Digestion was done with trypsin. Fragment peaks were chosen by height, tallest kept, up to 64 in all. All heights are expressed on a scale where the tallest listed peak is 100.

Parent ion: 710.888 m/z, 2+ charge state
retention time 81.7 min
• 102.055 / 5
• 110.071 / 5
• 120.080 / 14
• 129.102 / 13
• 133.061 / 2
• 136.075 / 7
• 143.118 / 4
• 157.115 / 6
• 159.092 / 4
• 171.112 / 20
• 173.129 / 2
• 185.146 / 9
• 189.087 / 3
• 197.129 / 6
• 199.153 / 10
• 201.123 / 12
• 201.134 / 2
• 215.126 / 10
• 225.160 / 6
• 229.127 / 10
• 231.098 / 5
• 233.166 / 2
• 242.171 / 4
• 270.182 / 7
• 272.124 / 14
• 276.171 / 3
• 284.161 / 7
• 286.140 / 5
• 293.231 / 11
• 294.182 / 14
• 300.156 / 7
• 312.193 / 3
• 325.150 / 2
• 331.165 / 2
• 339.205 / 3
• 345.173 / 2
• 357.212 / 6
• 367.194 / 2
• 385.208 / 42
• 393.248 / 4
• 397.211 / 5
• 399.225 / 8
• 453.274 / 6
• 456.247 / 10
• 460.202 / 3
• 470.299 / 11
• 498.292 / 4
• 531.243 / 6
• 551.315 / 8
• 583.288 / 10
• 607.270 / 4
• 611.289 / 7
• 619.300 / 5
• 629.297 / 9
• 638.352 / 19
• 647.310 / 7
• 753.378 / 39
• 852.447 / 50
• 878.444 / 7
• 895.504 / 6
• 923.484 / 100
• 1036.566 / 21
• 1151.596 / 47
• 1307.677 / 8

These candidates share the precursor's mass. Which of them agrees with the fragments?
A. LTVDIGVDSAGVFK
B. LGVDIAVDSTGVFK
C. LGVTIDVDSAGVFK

Option B. Match counts for b and y ions: 3 for A, 14 for B and 6 for C.

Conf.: 99%
Annotation:
294.182: y2
393.248: y3
551.315: y5
638.352: y6
753.378: y7
852.447: y8
923.484: y9
1036.566: y10
1151.596: y11
1307.677: y13
171.112: b2
270.182: b3
385.208: b4
498.292: b5
129.102: y1-H2O
276.171: y2-H2O
367.194: b4-H2O
143.118: a2
357.212: a4
470.299: a5
189.087: ST internal
272.124: GVD internal
286.140: AVD internal
300.156: DIA internal
399.225: VDIA internal
120.080: imm F